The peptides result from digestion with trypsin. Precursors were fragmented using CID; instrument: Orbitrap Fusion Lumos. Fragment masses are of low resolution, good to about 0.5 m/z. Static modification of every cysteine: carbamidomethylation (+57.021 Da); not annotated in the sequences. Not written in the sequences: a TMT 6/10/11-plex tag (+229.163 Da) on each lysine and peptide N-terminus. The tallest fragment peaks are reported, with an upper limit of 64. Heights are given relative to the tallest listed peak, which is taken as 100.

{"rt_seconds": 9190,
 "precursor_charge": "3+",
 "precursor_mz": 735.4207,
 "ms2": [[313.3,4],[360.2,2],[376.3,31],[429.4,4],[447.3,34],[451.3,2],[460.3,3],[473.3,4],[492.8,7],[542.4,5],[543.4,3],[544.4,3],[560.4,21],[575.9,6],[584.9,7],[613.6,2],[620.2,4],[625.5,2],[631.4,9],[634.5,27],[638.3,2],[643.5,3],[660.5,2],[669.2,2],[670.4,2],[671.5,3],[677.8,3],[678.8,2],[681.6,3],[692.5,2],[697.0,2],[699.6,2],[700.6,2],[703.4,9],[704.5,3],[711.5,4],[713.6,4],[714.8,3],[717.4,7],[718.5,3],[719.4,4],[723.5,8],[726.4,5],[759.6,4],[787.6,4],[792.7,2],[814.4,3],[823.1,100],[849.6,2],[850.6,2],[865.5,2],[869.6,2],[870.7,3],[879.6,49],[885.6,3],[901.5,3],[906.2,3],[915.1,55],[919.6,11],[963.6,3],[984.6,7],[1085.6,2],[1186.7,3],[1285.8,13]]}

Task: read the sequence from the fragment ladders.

Precursor record: m/z 735.4207 | charge 3+ | neutral mass 2203.240 Da.

With water plus a proton (19.018) as the starting point, the y ladder from the C-terminus reads:
y1 376.3: +357.3 = K(+229.16)
y2 447.3: +71.0 = A
y3 560.4: +113.1 = L/I
y4 631.4: +71.0 = A
y5 759.6: +128.2 = Q
y6 919.6: +160.0 = C(+57.02)
From the end of the y ladder to the whole peptide (MH+): 1284.6 = a gap, not read here

The b ions, taken from the N-terminus, build up from a proton (1.007):
b? 670.4: +669.4 = a gap, not read here
b? 885.6: +215.2 = possibly N + T, or Q + S
b? 984.6: +99.0 = V
b? 1085.6: +101.0 = T
b? 1186.7: +101.1 = T
b? 1285.8: +99.1 = V

Together the steps give [669.4 Da][215.2 Da]VTTVCQALAK, with each open stretch written as its mass. L stands for leucine or isoleucine, which have the same mass.

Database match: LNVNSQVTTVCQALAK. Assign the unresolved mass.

669.4 = [TMT6plex]-LNVN (calculated 669.401)
215.2 = SQ (calculated 215.091)
Peptide mass: 2203.240 Da (calculated).

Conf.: 0.99
Ion assignments: y(1) 376.3, y(2) 447.3, y(6) 2+ 460.3, y(3)-H2O 542.4, y(3) 560.4, y(4) 631.4, b(10)-H2O 2+ 634.5, b(10) 2+ 643.5, y(10) 2+ 660.5, b(4) 670.4, b(11) 2+ 723.5, y(5) 759.6, b(12) 2+ 787.6, b(13) 2+ 823.1, b(14) 2+ 879.6, b(6) 885.6, y(6)-H2O 901.5, b(15) 2+ 915.1, y(6) 919.6, b(7) 984.6, b(8) 1085.6, b(9) 1186.7, b(10) 1285.8